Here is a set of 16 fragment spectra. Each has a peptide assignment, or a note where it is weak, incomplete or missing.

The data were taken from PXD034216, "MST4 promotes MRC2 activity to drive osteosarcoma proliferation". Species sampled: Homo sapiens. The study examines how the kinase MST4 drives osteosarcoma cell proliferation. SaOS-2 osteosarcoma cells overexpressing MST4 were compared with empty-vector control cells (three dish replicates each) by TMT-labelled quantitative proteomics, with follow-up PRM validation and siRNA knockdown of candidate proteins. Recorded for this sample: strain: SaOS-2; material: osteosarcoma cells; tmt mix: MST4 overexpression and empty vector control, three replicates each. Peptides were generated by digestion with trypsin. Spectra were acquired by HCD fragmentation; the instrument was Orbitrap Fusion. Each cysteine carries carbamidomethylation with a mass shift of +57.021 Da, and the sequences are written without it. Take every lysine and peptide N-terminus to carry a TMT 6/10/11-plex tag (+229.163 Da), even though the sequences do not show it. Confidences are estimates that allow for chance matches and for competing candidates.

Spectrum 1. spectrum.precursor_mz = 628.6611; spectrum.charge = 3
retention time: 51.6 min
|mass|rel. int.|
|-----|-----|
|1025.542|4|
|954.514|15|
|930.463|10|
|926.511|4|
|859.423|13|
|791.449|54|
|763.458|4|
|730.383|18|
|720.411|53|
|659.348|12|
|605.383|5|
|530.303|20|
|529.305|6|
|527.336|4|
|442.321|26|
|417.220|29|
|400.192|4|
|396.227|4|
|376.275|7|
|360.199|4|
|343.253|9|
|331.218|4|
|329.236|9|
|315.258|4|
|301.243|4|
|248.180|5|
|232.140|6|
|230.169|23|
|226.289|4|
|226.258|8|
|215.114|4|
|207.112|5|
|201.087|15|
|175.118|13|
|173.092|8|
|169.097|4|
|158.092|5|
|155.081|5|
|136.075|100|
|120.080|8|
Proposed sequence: VLYDAYAEAELGQGR
P(correct): 99%
Chemical formula: C81[13C]4H131N20[15N]O27
Theoretical neutral mass: 1882.9628 Da
Intensity explained: 86%
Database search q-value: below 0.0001
Source protein: Mitochondrial ribosome-associated GTPase 2 (MTG2, Q9H4K7)
Protein's organism: Homo sapiens
Peaks accounted for: 136.075 is Imm-Y, 158.092 is y1-NH3, 173.092 is internal-AE-CO, 175.118 is y1, 201.087 is internal-AE, 215.114 is y2-NH3, 230.169 is tag ion, 232.140 is y2, 301.243 is a1, 329.236 is b1, 360.199 is y3, 400.192 is y4-NH3, 417.220 is y4, 442.321 is b2, 530.303 is y5, 605.383 is b3, 659.348 is y6, 720.411 is b4, 730.383 is y7, 763.458 is a5, 791.449 is b5, 859.423 is y8, 926.511 is a6, 930.463 is y9, 954.514 is b6, 1025.542 is b7

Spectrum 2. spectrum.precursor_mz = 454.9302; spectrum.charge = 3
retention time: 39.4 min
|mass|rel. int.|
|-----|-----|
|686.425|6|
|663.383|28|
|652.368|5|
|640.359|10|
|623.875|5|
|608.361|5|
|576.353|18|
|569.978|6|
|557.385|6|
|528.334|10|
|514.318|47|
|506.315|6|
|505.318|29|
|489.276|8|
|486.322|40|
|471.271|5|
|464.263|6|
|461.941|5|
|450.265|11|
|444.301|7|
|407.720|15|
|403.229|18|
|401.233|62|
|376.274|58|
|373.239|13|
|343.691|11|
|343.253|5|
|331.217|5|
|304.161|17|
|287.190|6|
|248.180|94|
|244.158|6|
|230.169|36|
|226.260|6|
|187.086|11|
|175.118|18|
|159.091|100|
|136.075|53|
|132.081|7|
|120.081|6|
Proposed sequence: GNIWSAEK
P(correct): 99%
Chemical formula: C56[13C]8H101N13[15N]2O17
Theoretical neutral mass: 1361.7709 Da
Intensity explained: 55%
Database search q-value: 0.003
Source protein: Anillin (ANLN, Q9NQW6)
Protein's organism: Homo sapiens
Peaks accounted for: 159.091 is Imm-W, 230.169 is tag ion, 244.158 is y2-H2O^2, 287.190 is b1, 373.239 is a2, 376.274 is y1, 401.233 is b2, 486.322 is a3, 505.318 is y2, 514.318 is b3, 576.353 is y3, 663.383 is y4

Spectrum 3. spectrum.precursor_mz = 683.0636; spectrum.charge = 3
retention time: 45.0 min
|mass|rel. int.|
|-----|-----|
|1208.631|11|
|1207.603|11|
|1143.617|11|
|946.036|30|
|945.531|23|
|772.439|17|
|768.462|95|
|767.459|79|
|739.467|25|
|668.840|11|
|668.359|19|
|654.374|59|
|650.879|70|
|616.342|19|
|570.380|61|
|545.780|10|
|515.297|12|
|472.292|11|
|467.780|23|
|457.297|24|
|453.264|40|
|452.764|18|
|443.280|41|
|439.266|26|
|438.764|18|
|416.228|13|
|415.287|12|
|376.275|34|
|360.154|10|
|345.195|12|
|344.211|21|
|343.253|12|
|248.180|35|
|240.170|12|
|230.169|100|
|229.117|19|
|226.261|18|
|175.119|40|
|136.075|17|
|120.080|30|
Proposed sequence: DAVTVGLLDKETATR
P(correct): 90%
Chemical formula: C83[13C]8H157N21[15N]2O29
Theoretical neutral mass: 2046.1727 Da
Intensity explained: 21%
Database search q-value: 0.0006
Source protein: Microtubule-actin cross-linking factor 1, isoforms 1/2/3/4/5 (MACF1, Q9UPN3)
Protein's organism: Homo sapiens
Peaks accounted for: 175.119 is y1, 230.169 is tag ion, 345.195 is b1, 416.228 is b2, 467.780 is y6^2, 515.297 is b3, 616.342 is b4, 772.439 is b6

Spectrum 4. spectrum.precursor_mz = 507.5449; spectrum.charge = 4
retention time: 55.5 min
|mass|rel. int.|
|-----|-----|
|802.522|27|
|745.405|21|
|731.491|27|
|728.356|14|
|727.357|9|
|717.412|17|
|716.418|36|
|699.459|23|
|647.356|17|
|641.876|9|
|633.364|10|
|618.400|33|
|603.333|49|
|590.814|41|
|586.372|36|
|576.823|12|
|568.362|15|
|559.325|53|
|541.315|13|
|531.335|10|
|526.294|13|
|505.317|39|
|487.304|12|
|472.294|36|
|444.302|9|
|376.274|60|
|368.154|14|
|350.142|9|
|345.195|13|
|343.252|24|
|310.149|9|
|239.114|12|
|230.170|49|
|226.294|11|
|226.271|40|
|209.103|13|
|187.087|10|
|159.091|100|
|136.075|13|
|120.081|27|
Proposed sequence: IESWLETHALLEK
P(correct): 99%
Chemical formula: C88[13C]8H153N19[15N]2O26
Theoretical neutral mass: 2026.1505 Da
Intensity explained: 63%
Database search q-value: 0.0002
Source protein: (E3-independent) E2 ubiquitin-conjugating enzyme (UBE2O, Q9C0C9)
Protein's organism: Homo sapiens
Peaks accounted for: 159.091 is Imm-W, 209.103 is internal-HA, 230.170 is tag ion, 239.114 is internal-TH, 310.149 is internal-THA, 343.252 is b1, 350.142 is internal-ETH-H2O, 368.154 is internal-ETH, 376.274 is y1, 444.302 is a2, 472.294 is b2, 487.304 is y2-H2O, 505.317 is y2, 531.335 is a3, 541.315 is b3-H2O, 559.325 is b3, 576.823 is y8-NH3^2, 618.400 is y3, 633.364 is y9-NH3^2, 641.876 is y9^2, 717.412 is a4, 731.491 is y4, 745.405 is b4, 802.522 is y5

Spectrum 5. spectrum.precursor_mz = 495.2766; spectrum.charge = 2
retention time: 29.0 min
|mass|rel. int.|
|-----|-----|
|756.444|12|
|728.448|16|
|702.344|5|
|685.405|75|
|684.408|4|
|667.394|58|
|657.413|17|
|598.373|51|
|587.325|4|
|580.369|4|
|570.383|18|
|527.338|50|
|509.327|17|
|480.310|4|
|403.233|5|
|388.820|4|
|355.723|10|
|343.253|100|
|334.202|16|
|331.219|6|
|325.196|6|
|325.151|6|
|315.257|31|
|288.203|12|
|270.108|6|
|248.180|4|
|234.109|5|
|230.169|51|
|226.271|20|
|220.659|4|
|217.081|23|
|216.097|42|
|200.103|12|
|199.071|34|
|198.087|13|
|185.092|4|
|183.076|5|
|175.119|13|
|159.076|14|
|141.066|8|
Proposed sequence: LPSASAQS
P(correct): 95%
Chemical formula: C39[13C]4H73N10[15N]O15
Theoretical neutral mass: 988.5392 Da
Intensity explained: 77%
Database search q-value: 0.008
Source protein: Large ribosomal subunit protein uL2m (MRPL2, Q5T653)
Protein's organism: Homo sapiens
Peaks accounted for: 141.066 is internal-SA-H2O, 159.076 is internal-SA, 185.092 is internal-PS, 200.103 is internal-AQ, 216.097 is y2-H2O, 217.081 is y2-NH3, 230.169 is tag ion, 234.109 is y2, 315.257 is a1, 343.253 is b1, 509.327 is b3-H2O, 527.338 is b3, 570.383 is a4, 580.369 is b4-H2O, 598.373 is b4, 657.413 is a5, 667.394 is b5-H2O, 685.405 is b5, 728.448 is a6, 756.444 is b6

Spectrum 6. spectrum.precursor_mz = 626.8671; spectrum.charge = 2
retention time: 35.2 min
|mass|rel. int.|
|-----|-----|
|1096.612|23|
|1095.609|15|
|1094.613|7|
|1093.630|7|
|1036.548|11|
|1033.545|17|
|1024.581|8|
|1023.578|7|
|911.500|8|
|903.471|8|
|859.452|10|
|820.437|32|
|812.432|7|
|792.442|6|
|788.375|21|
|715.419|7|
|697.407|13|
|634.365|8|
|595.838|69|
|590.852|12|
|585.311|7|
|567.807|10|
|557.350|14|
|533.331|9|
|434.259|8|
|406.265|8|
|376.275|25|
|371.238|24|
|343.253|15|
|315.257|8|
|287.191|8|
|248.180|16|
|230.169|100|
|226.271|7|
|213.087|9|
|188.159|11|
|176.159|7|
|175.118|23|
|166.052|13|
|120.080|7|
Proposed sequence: FADSNLK
P(correct): 60%
Peaks accounted for: 120.080 is Imm-F, 230.169 is tag ion, 376.275 is y1, 859.452 is b6-H2O

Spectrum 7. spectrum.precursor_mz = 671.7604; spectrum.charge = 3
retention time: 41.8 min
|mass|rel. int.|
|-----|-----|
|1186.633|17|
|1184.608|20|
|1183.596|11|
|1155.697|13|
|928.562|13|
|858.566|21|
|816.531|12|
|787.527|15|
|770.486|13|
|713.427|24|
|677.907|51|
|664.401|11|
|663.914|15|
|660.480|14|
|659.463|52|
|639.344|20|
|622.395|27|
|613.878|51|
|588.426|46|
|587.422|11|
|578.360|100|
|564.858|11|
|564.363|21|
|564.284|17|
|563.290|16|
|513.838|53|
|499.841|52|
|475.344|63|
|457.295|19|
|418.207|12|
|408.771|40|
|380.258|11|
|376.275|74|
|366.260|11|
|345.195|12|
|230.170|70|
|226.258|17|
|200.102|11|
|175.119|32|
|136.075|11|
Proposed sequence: KATGPLEAQALVK
P(correct): 99%
Chemical formula: C83[13C]12H164N19[15N]3O24
Theoretical neutral mass: 2012.2602 Da
Intensity explained: 67%
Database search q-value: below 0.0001
Source protein: Protein TMED8 (TMED8, Q6PL24)
Protein's organism: Homo sapiens
Peaks accounted for: 200.102 is internal-AQ, 230.170 is tag ion, 376.275 is y1, 380.258 is b3^2, 408.771 is b4^2, 457.295 is b5^2, 475.344 is y2, 513.838 is b6^2, 578.360 is b7^2, 587.422 is b1, 588.426 is y3, 613.878 is b8^2, 659.463 is y4, 677.907 is b9^2, 713.427 is b10^2, 770.486 is y5-NH3, 787.527 is y5, 816.531 is b4, 858.566 is y6, 1155.697 is b7

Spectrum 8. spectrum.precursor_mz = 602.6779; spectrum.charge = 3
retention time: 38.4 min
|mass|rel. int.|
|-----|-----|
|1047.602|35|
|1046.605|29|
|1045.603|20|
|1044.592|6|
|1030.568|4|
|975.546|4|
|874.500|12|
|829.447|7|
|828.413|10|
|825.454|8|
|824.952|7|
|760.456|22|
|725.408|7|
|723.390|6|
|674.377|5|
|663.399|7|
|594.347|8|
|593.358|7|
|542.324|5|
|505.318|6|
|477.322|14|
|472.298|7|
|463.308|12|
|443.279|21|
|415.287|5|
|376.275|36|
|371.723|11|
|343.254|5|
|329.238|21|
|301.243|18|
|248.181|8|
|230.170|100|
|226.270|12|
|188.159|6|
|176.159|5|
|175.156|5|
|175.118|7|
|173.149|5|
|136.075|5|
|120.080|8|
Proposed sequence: VRQEIVEEMSK
P(correct): 99%
Chemical formula: C72[13C]8H138N18[15N]2O24S
Theoretical neutral mass: 1805.0123 Da
Intensity explained: 43%
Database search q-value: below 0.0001
Source protein: Terminal uridylyltransferase 4 (TUT4, Q5TAX3)
Protein's organism: Homo sapiens
Peaks accounted for: 230.170 is tag ion, 301.243 is a1, 329.238 is b1, 371.723 is b4^2, 376.275 is y1, 463.308 is y2, 542.324 is b7^2, 594.347 is y3, 723.390 is y4, 725.408 is b4-NH3

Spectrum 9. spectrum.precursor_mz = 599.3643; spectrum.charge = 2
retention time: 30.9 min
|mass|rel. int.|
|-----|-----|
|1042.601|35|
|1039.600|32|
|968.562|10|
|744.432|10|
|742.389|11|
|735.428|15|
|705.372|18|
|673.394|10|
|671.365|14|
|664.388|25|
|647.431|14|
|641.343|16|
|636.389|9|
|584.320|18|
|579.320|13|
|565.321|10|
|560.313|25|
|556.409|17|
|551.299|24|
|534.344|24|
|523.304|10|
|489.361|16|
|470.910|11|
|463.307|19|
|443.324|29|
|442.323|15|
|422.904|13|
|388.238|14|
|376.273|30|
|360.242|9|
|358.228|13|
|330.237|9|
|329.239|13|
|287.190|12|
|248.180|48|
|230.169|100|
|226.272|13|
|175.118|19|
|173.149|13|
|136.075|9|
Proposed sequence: GTYLASK
P(correct): 99%
Chemical formula: C49[13C]8H94N10[15N]2O15
Theoretical neutral mass: 1196.7171 Da
Intensity explained: 41%
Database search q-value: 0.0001
Source protein: Hydroxysteroid dehydrogenase-like protein 2 (HSDL2, Q6YN16)
Protein's organism: Homo sapiens
Peaks accounted for: 136.075 is Imm-Y, 230.169 is tag ion, 287.190 is b1, 360.242 is a2, 376.273 is y1, 388.238 is b2, 463.307 is y2, 523.304 is a3, 534.344 is y3, 551.299 is b3, 636.389 is a4, 647.431 is y4, 664.388 is b4, 735.428 is b5

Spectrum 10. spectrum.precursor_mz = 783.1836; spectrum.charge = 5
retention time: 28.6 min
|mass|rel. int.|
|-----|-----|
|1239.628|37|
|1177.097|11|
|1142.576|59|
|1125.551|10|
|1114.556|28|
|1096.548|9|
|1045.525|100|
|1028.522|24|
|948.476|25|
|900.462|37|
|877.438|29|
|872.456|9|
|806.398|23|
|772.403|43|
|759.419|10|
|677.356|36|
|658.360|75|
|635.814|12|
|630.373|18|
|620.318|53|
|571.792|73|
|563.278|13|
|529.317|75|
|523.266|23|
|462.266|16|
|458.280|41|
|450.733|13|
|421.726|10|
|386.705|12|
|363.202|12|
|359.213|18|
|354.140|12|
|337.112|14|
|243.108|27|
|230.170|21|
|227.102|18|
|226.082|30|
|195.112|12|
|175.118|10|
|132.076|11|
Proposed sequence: EVAENQQNQSSDPEEEKGSQPPPAAESQSSLR
P(correct): 99%
Chemical formula: C155[13C]8H261N45[15N]2O64
Theoretical neutral mass: 3910.8823 Da
Intensity explained: 78%
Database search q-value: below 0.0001
Source protein: Band 4.1-like protein 2 (EPB41L2, O43491)
Protein's organism: Homo sapiens
Peaks accounted for: 175.118 is y1, 195.112 is internal-PP, 227.102 is internal-PE, 230.170 is tag ion, 243.108 is internal-NQ, 359.213 is b1, 363.202 is internal-PPPA, 458.280 is b2, 462.266 is y4, 523.266 is y10^2, 529.317 is b3, 563.278 is y11-NH3^2, 571.792 is y11^2, 620.318 is y12^2, 630.373 is internal-KGSQ, 658.360 is b4, 677.356 is y6, 772.403 is b5, 806.398 is y7, 877.438 is y8, 900.462 is b6, 948.476 is y9, 1028.522 is b7, 1045.525 is y10, 1177.097 is y20^2, 1239.628 is y12

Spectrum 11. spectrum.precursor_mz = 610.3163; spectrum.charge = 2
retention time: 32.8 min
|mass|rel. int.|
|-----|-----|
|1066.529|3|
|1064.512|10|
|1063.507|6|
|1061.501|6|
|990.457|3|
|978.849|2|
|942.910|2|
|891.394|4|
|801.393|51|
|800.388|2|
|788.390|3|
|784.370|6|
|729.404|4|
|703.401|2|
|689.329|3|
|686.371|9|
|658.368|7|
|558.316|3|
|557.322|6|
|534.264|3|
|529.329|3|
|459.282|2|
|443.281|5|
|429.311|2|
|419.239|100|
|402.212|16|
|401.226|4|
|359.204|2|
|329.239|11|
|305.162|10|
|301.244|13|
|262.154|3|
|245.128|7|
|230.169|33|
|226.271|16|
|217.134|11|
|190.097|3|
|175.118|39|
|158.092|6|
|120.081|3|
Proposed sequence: VNNEDPFR
P(correct): 99%
Chemical formula: C50[13C]4H83N14[15N]O17
Theoretical neutral mass: 1218.6196 Da
Intensity explained: 81%
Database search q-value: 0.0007
Source protein: Epidermal growth factor receptor substrate 15 (EPS15, P42566)
Protein's organism: Homo sapiens
Peaks accounted for: 120.081 is Imm-F, 158.092 is y1-NH3, 175.118 is y1, 217.134 is internal-PF-CO, 230.169 is tag ion, 245.128 is internal-PF, 301.244 is a1, 305.162 is y2-NH3, 329.239 is b1, 401.226 is y3-H2O, 402.212 is y3-NH3, 419.239 is y3, 443.281 is b2, 529.329 is a3, 534.264 is y4, 557.322 is b3, 658.368 is a4, 686.371 is b4, 784.370 is b5-NH3, 801.393 is b5, 891.394 is y7

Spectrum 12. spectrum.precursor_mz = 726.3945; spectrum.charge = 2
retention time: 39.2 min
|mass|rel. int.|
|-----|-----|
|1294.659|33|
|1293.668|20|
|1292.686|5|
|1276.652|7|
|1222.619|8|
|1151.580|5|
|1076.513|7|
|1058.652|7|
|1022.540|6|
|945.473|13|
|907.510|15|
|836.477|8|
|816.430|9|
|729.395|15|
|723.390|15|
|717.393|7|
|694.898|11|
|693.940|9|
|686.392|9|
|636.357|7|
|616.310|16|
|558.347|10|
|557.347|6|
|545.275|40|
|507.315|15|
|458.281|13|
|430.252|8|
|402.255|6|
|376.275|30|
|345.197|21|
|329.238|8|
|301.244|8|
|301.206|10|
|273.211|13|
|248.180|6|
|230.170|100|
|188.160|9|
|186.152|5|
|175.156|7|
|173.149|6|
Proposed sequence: AEDALSEMK
P(correct): 99%
Chemical formula: C56[13C]8H108N12[15N]2O21S
Theoretical neutral mass: 1450.7743 Da
Intensity explained: 63%
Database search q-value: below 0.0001
Source protein: Ankycorbin (RAI14, Q9P0K7)
Protein's organism: Homo sapiens
Peaks accounted for: 230.170 is tag ion, 273.211 is a1, 301.206 is b1, 376.275 is y1, 402.255 is a2, 430.252 is b2, 507.315 is y2, 545.275 is b3, 616.310 is b4, 636.357 is y3, 717.393 is prec-H2O^2, 723.390 is y4, 729.395 is b5, 816.430 is b6, 836.477 is y5, 907.510 is y6, 945.473 is b7, 1022.540 is y7, 1076.513 is b8, 1151.580 is y8

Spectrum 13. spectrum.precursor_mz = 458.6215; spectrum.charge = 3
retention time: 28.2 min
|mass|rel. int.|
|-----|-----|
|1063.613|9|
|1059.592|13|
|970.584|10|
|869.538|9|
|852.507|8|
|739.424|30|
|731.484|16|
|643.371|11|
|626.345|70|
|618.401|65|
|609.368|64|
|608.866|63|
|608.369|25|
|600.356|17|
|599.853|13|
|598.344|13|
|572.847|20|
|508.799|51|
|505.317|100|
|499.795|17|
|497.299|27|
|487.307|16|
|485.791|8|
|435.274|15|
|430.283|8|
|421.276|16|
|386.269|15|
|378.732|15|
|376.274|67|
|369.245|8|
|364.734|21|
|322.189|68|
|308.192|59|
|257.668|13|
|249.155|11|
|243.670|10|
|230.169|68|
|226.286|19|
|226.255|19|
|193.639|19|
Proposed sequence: RQELLEK
P(correct): 95%
Chemical formula: C55[13C]8H110N14[15N]2O17
Theoretical neutral mass: 1372.8444 Da
Intensity explained: 59%
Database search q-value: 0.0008
Source protein: tRNA-splicing endonuclease subunit Sen34 (TSEN34, Q9BSV6)
Protein's organism: Homo sapiens
Peaks accounted for: 193.639 is b1^2, 230.169 is tag ion, 249.155 is b2-NH3^2, 257.668 is b2^2, 322.189 is b3^2, 376.274 is y1, 378.732 is b4^2, 386.269 is b1, 435.274 is b5^2, 485.791 is y6-H2O^2, 487.307 is y2-H2O, 497.299 is b2-NH3, 499.795 is b6^2, 505.317 is y2, 618.401 is y3, 626.345 is b3-NH3, 643.371 is b3, 731.484 is y4, 739.424 is b4-NH3, 852.507 is b5-NH3, 869.538 is b5

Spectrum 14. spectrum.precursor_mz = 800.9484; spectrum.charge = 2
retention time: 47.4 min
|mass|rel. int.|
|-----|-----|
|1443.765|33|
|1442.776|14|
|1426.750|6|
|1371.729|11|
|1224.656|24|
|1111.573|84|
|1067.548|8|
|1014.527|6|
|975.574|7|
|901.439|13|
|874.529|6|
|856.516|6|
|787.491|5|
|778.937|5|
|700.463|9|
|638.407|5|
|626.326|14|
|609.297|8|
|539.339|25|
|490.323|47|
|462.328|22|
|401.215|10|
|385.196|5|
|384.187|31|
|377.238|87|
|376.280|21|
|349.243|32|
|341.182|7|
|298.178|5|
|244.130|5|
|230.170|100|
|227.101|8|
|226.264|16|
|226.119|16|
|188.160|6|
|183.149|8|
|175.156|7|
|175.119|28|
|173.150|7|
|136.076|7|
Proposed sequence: FLPISSTPQPER
P(correct): 99%
Chemical formula: C70[13C]4H118N17[15N]O21
Theoretical neutral mass: 1599.8823 Da
Intensity explained: 74%
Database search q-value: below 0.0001
Source protein: Protein spire homolog 1 (SPIRE1, Q08AE8)
Protein's organism: Homo sapiens
Peaks accounted for: 175.119 is y1, 226.119 is internal-PQ, 227.101 is internal-PE, 230.170 is tag ion, 298.178 is internal-PIS, 349.243 is a1, 377.238 is b1, 384.187 is y3-NH3, 401.215 is y3, 462.328 is a2, 490.323 is b2, 609.297 is y5-NH3, 626.326 is y5, 700.463 is b4, 787.491 is b5, 856.516 is b6-H2O, 874.529 is b6, 901.439 is y8, 975.574 is b7, 1014.527 is y9, 1111.573 is y10, 1224.656 is y11

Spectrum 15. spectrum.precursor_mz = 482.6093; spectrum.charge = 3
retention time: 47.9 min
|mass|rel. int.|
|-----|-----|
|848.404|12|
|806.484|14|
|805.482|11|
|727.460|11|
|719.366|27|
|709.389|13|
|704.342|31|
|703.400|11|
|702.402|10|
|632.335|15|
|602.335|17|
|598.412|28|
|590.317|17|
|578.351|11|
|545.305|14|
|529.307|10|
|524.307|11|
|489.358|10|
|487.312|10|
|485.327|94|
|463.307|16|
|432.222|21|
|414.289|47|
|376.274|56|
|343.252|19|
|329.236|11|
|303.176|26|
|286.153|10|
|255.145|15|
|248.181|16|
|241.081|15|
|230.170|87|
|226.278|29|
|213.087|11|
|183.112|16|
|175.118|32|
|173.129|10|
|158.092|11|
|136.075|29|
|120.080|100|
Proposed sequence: LAALESSIEQR
P(correct): 99%
Chemical formula: C59[13C]4H109N16[15N]O21
Theoretical neutral mass: 1444.8088 Da
Intensity explained: 48%
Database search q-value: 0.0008
Source protein: Serine/threonine-protein kinase SMG1 (SMG1, Q96Q15)
Protein's organism: Homo sapiens
Peaks accounted for: 158.092 is y1-NH3, 175.118 is y1, 230.170 is tag ion, 286.153 is y2-NH3, 303.176 is y2, 343.252 is b1, 414.289 is b2, 432.222 is y3, 485.327 is b3, 545.305 is y4, 598.412 is b4, 632.335 is y5, 719.366 is y6, 727.460 is b5, 848.404 is y7

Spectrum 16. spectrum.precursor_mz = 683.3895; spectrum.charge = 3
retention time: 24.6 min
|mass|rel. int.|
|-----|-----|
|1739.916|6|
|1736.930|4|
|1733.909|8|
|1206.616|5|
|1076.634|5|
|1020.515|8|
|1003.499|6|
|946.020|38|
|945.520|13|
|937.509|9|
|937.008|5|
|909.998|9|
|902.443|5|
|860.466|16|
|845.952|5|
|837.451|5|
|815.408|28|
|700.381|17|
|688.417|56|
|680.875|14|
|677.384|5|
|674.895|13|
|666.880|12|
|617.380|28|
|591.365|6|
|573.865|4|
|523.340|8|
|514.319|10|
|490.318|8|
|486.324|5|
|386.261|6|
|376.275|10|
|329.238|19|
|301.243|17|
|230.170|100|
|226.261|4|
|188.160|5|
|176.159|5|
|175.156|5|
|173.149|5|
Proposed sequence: VGQADDSTKPTNK
P(correct): 99%
Chemical formula: C79[13C]12H153N20[15N]3O29
Theoretical neutral mass: 2047.1518 Da
Intensity explained: 70%
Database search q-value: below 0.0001
Source protein: Nuclear pore complex protein Nup214 (NUP214, P35658)
Protein's organism: Homo sapiens
Peaks accounted for: 230.170 is tag ion, 301.243 is a1, 329.238 is b1, 376.275 is y1, 386.261 is b2, 486.324 is a3, 490.318 is y2, 514.319 is b3, 523.340 is y5^2, 573.865 is y6^2, 591.365 is y3, 617.380 is y7^2, 674.895 is y8^2, 677.384 is prec-H2O^3, 680.875 is b9^2, 688.417 is y4, 700.381 is b5, 815.408 is b6, 860.466 is y12^2, 902.443 is b7